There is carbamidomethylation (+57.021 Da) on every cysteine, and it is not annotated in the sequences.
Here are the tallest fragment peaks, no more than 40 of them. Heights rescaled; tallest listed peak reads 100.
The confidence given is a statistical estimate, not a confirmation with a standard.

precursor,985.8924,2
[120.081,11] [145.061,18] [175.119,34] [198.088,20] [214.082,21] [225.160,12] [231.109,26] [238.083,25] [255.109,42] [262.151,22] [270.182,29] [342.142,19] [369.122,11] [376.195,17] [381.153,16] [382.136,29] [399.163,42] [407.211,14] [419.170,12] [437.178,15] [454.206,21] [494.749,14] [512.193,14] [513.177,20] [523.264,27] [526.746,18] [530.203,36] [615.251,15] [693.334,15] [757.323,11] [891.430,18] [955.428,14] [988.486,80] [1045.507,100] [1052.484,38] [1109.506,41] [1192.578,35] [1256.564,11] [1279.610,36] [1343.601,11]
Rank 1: SGS(+79.97)QGMSFGPPTSM(+15.99)FNSR (fair, 80%) or S(+79.97)GSQGMSFGPPTSM(+15.99)FNSR (speculative, 15%)
The peaks do not settle the modification site.
Taxon: Neurospora crassa
Fragment matches for the first candidate:
[120.081,11](imm F) [145.061,18](b2) [175.119,34](y1) [198.088,20](?) [214.082,21](b3-H3PO4) [225.160,12](?) [231.109,26](?) [238.083,25](?) [255.109,42](?) [262.151,22](y2) [270.182,29](?) [342.142,19](b4-H3PO4) [369.122,11](?) [376.195,17](y3) [381.153,16](?) [382.136,29](?) [399.163,42](b5-H3PO4) [407.211,14](?) [419.170,12](?) [437.178,15](?) [454.206,21](?) [494.749,14](y9-CH4SO 2+) [512.193,14](?) [513.177,20](?) [523.264,27](y4) [526.746,18](y9 2+) [530.203,36](b6-H3PO4) [615.251,15](?) [693.334,15](y6-CH4SO) [757.323,11](y6) [891.430,18](y8-CH4SO) [955.428,14](y8) [988.486,80](y9-CH4SO) [1045.507,100](y10-CH4SO) [1052.484,38](y9) [1109.506,41](y10) [1192.578,35](y11-CH4SO) [1256.564,11](y11) [1279.610,36](y12-CH4SO) [1343.601,11](y12)

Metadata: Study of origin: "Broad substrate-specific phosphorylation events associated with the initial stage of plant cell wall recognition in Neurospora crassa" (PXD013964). The specimen is from Neurospora crassa. Digest: trypsin. Spectra from Q Exactive.